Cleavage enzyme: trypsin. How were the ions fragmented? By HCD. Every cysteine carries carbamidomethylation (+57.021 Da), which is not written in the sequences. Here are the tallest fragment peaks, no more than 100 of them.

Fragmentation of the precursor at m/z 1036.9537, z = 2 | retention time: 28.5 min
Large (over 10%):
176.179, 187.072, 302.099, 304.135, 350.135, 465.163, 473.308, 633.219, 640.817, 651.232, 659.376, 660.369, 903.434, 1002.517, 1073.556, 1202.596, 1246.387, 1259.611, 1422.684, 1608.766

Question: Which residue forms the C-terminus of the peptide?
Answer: Lysine (K).

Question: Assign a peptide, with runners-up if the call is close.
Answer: DGEYGEYGEAVEDGENVIK
Reliability: 99%

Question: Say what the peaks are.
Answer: [(187.07, "internal GE"), (302.10, "b3"), (350.14, "internal GEY"), (465.16, "b4"), (473.31, "y4"), (633.22, "b6-H2O"), (651.23, "b6"), (659.38, "y6"), (903.43, "y8"), (1002.52, "y9"), (1073.56, "y10"), (1202.60, "y11"), (1259.61, "y12"), (1422.68, "y13"), (1608.77, "y15")]

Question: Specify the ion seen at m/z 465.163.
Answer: The peak at m/z 465.163 is b4: the first 4 residues (DGEY), charge 1+.

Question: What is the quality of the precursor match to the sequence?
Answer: Taking 1036.9502 as the calculated m/z, the error equals +3.4 ppm.

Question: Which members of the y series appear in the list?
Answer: y4, y6, y8, y9, y10, y11, y12, y13 and y15.

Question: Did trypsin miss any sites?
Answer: No site was missed.